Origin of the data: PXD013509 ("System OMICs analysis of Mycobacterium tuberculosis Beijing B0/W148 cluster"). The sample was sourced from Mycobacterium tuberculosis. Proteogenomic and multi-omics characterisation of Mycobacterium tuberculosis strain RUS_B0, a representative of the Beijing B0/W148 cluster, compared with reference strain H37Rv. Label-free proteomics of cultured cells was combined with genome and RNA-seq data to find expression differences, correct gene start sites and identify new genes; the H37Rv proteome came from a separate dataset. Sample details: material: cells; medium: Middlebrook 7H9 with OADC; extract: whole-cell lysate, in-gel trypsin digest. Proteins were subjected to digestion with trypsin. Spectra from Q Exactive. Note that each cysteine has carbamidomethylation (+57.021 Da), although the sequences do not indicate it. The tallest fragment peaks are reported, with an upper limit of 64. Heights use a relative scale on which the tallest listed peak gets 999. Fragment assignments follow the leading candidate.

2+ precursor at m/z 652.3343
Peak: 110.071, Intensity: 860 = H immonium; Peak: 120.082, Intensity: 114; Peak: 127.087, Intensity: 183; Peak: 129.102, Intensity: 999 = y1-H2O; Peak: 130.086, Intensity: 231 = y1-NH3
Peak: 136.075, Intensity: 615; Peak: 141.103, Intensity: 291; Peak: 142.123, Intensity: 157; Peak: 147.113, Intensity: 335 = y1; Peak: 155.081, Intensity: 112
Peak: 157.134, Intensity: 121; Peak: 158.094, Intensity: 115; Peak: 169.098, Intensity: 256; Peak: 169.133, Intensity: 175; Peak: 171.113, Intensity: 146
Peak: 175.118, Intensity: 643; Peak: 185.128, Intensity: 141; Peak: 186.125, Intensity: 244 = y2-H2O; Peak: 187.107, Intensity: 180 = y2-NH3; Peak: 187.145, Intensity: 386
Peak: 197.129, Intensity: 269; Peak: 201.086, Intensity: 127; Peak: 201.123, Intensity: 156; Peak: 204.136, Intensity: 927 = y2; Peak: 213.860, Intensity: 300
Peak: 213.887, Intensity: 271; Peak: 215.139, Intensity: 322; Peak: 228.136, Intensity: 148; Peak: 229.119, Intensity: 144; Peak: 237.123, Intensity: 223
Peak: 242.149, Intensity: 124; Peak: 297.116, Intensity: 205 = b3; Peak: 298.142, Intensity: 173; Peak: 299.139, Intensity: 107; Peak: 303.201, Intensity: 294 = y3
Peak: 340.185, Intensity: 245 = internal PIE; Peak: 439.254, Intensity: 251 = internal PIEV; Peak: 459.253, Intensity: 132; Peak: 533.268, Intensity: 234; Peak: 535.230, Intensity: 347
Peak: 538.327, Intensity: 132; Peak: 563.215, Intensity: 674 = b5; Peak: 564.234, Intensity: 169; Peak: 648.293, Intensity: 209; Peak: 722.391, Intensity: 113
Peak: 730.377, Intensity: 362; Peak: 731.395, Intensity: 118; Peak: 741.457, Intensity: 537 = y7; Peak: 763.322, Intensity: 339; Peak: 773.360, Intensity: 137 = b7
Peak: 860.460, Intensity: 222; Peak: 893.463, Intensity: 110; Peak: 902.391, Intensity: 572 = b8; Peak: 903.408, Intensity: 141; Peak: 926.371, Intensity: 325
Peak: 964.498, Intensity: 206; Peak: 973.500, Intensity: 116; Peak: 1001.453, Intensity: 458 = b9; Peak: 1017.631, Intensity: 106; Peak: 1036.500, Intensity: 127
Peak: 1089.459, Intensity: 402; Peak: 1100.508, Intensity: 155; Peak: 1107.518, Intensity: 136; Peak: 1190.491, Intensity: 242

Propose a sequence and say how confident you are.
* [Gln->pyro-Glu]-QNAEHPIEVVGK - firm
Looks chimeric with: ITYYDDATGER (2+), giving y1 at 175.118, b2 at 215.139, y5 at 533.268, y6 at 648.293, y7 at 763.322, y10 at 1190.491